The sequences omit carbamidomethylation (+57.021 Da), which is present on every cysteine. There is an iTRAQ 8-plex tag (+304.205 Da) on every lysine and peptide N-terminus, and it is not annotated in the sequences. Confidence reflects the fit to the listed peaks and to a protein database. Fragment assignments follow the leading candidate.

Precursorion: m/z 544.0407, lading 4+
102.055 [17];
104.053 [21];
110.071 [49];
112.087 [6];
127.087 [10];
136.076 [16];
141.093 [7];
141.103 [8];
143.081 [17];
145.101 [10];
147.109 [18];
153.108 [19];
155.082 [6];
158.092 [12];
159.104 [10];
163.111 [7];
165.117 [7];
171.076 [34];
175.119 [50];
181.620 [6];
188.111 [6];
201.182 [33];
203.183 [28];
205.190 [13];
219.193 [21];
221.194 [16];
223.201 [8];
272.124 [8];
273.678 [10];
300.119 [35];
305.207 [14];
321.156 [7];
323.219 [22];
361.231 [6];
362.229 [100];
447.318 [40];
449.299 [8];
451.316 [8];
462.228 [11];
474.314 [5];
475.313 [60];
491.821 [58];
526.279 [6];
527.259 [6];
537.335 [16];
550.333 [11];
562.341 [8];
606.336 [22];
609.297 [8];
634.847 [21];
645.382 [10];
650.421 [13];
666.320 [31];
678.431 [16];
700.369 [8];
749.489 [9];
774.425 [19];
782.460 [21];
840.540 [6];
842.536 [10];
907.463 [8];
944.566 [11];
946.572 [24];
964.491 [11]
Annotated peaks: immonium E 102.055, immonium M 104.053, immonium R-NH3 112.087, y1-NH3 158.092, y1 175.119, internal P(ox)GE 300.119, b1 362.229, a2 447.318, y4 462.228, b2 475.313, y8²⁺ 606.336, y5 609.297, y9²⁺ 634.847, b4 645.382, y6 666.320, y10²⁺ 700.369, b5 774.425
Peptide: GLP(ox)GEMGP(ox)KGFTGER [medium, 70%]

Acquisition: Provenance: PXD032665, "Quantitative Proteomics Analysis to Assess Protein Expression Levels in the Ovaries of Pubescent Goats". The sample was prepared from Capra hircus. The sample: strain: Anhui white goat; material: ovary; itraq mix: prepubertal and pubertal ovaries. The peptides come from proteins digested with trypsin. The instrument in this experiment was Q Exactive HF.